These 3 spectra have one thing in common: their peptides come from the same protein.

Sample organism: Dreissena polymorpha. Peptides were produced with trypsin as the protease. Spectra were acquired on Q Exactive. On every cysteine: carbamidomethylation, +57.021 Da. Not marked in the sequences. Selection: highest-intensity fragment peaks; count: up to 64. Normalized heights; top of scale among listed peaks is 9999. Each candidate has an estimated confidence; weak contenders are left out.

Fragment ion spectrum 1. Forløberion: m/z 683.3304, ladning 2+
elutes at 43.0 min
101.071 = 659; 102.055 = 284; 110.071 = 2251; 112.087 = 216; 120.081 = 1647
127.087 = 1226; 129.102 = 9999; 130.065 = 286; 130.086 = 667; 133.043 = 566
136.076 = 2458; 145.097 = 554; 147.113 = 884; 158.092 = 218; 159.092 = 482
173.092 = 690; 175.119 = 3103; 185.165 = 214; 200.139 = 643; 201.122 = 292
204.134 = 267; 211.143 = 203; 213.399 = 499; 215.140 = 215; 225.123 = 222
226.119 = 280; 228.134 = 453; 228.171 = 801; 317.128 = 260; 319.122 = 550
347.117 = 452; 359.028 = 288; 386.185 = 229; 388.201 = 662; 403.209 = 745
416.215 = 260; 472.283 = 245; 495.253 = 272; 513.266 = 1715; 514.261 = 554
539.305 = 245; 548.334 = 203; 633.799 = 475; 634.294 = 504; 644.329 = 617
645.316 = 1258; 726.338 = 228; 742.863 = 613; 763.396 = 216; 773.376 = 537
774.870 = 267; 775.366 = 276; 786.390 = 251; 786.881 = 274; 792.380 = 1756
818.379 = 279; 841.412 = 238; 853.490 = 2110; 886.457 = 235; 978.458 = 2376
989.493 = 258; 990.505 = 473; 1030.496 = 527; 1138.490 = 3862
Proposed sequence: VKCWFNQPMR
Posterior probability: 99%
Peak labels: y8 1138.49; y1 175.12; y7 978.46; y6 792.38; immonium F 120.08; y5 645.32; b2 228.17; y3 403.21; b3 388.20; immonium Q 101.07; immonium C(cam) 133.04; immonium W 159.09; y9++ 633.80; y3-NH3 386.19; y1-NH3 158.09; immonium R-NH3 112.09; b2-NH3 211.14

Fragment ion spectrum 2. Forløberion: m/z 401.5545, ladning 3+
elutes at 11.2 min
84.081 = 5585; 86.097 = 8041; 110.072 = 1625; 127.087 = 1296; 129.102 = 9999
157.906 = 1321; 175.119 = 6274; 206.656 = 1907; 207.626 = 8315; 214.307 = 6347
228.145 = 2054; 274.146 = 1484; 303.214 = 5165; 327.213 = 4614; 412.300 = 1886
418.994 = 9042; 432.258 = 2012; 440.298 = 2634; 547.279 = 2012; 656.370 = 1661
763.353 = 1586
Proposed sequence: ARVITDDEKR
Posterior probability: 99%
Peak labels: y3-H2O++ 207.63; immonium L/I 86.10; y1 175.12; immonium K-NH3 84.08; y2 303.21; b3 327.21; b4 440.30; b2 228.15; y3 432.26; y4 547.28; a4 412.30; b6 656.37; y6 763.35; y4++ 274.15

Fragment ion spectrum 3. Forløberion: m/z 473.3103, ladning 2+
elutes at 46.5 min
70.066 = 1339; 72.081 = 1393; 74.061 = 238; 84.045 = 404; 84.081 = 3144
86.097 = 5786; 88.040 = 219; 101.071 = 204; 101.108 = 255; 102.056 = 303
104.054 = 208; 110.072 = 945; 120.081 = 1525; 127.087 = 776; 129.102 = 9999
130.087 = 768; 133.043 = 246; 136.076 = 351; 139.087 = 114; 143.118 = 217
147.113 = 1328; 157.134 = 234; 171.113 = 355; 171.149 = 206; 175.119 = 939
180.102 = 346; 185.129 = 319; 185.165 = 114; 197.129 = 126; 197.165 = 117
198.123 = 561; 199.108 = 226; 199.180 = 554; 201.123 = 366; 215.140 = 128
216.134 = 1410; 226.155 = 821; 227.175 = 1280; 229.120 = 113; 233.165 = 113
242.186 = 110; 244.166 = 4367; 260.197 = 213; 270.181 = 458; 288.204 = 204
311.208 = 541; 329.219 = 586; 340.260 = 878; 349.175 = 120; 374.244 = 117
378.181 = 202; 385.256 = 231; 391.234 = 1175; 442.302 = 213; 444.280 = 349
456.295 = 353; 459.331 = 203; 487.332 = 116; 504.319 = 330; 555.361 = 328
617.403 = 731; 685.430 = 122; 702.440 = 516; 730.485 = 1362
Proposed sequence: SKLILFPK
Posterior probability: 99%
Peak labels: y1-H2O 129.10; immonium L/I 86.10; y2 244.17; immonium K-NH3 84.08; immonium F 120.08; b2 216.13; y6 730.49; immonium P 70.07; y1 147.11; internal-LI 227.18; y3 391.23; internal-LIL 340.26; y2-H2O 226.16; y1-NH3 130.09; y5 617.40; b3 329.22; b2-H2O 198.12; internal-LI-CO 199.18; b3-H2O 311.21; y4 504.32; immonium K 101.11; b2-NH3 199.11; b4 442.30; b6-NH3 685.43; internal-ILF 374.24; internal-KL 242.19

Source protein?
60S ribosomal protein L13 (DPMN_177720, A0A9D4IKG3).

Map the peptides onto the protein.
VKCWFNQPMR (22-31), SKLILFPK (122-129), ARVITDDEKR (166-175).

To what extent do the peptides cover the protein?
Residue count: 28 covered of 219 total (13%).